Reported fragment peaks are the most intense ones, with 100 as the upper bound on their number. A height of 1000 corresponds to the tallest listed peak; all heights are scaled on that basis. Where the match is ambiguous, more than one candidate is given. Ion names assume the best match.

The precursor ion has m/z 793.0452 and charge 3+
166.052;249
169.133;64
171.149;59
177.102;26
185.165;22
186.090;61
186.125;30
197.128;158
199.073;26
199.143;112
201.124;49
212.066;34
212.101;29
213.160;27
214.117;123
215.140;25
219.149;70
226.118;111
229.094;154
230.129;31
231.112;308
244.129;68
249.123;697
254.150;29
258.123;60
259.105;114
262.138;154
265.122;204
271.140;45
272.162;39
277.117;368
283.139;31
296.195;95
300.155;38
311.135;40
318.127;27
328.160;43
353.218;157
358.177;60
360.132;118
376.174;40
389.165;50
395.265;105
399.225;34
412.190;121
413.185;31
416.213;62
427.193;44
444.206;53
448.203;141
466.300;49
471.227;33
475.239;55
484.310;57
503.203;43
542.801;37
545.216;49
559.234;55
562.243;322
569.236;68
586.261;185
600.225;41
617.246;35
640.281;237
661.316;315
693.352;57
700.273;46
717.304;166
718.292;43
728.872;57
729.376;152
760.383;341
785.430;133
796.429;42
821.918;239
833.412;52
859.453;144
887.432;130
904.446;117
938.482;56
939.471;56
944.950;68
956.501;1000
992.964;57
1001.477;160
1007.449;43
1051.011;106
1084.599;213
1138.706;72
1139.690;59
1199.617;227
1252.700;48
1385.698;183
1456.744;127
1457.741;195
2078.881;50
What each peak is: 262.138 -> y2 +DK, 448.203 -> y4 +GE, 562.243 -> y5 +N, 661.316 -> y6 +V, 760.383 -> y7 +V, 859.453 -> y8 +V, 956.501 -> y9 +P, 1084.599 -> y10 +K, 542.801 -> y10++, 1199.617 -> y11 +D, 1385.698 -> y12 +W, 693.352 -> y12++, 1456.744 -> y13 +A, 728.872 -> y13++, 821.918 -> y14++ +W, 887.432 -> y15++ +M, 1001.477 -> y17++ +NN, 1051.011 -> y18++ +V, 277.117 -> b2 +EF, 244.129 -> y2-H2O, 545.216 -> y5-NH3, 938.482 -> y9-H2O, 939.471 -> y9-NH3, 992.964 -> y17-NH3++, 259.105 -> b2-H2O, 358.177 -> b3-H2O, 586.261 -> b5-H2O, 717.304 -> b6-H2O, 718.292 -> b6-NH3, 249.123 -> a2, 169.133 -> internal-PV-CO, 171.149 -> internal-VV-CO, 186.125 -> internal-VN-CO, 197.128 -> internal-PV, 199.143 -> internal-VV, 214.117 -> internal-VN, 229.094 -> internal-NN, 230.129 -> internal-WA-CO, 258.123 -> internal-WA, 271.140 -> internal-VNG, 296.195 -> internal-PVV, 318.127 -> internal-MW, 328.160 -> internal-VNN, 360.132 -> internal-NNM, 389.165 -> internal-MWA, 395.265 -> internal-PVVV, 503.203 -> internal-NMWA, 1457.741 -> y13 isotope
Assignment: EFVNNMWAWDKPVVVNGEDK
Match probability: 99%
PTMs: none | Chemical formula: C108H157N27O32S | Calculated monoisotopic mass: 2376.1209 Da | Matched intensity: 68% | Backbone bonds with an ion: 15 of 19 | Protein match: Elongation factor 1-gamma 2 (TEF4, P36008) | Location: 384-403 | Organism: Saccharomyces cerevisiae | Observed mass: 2376.114 Da

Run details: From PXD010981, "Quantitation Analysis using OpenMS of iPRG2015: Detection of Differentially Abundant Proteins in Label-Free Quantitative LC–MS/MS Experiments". Sample organism: Saccharomyces cerevisiae. Recorded for this sample: strain: S288c (ATCC 204508); material: tryptic digest of whole cells with spiked-in protein digests; spike-in mixture: sample 1. Proteolysis: trypsin. The peptide ions were fragmented by HCD; the mass spectrometer was Q Exactive.